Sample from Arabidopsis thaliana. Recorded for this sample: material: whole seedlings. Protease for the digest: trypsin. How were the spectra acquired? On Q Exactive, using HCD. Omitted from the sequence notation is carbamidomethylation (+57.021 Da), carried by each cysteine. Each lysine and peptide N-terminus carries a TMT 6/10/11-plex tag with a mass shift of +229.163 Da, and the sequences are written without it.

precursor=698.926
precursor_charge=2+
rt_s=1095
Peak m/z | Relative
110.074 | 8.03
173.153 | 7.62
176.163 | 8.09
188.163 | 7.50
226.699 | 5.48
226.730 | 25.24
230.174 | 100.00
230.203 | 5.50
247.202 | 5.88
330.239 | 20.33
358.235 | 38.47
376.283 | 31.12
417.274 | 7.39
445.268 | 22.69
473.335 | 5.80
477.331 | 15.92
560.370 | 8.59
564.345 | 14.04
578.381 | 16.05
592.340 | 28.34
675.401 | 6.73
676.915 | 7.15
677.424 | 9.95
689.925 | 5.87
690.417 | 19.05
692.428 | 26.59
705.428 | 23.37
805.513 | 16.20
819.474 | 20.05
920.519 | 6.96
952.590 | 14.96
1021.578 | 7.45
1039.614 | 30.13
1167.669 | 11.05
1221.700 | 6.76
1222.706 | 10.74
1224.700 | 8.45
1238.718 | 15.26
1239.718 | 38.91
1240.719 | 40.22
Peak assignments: {"376.283": "y_1+ +K", "477.331": "y_2+ +T", "578.381": "y_3+ +T", "692.428": "y_4+ +N", "805.513": "y_5+ +L", "952.590": "y_6+ +F", "1039.614": "y_7+ +S", "358.235": "b_1+ +Q", "445.268": "b_2+ +S", "592.340": "b_3+ +F", "705.428": "b_4+ +L", "819.474": "b_5+ +N", "920.519": "b_6+ +T", "1021.578": "b_7+ +T", "560.370": "y_3-H2O+", "675.401": "y_4-NH3+", "330.239": "a_1+", "417.274": "a_2+", "564.345": "a_3+", "677.424": "a_4+", "689.925": "parent-H2O++", "690.417": "parent-NH3++", "230.174": "whole tag"}
Best hit: QSFLNTTK
Probability: 99%
PTMs: only the fixed ones | Monoisotopic mass: 1395.8128 Da | Matched intensity: 69% | Precursor neutral mass: 1395.837 Da | Residues the ladder does not order: none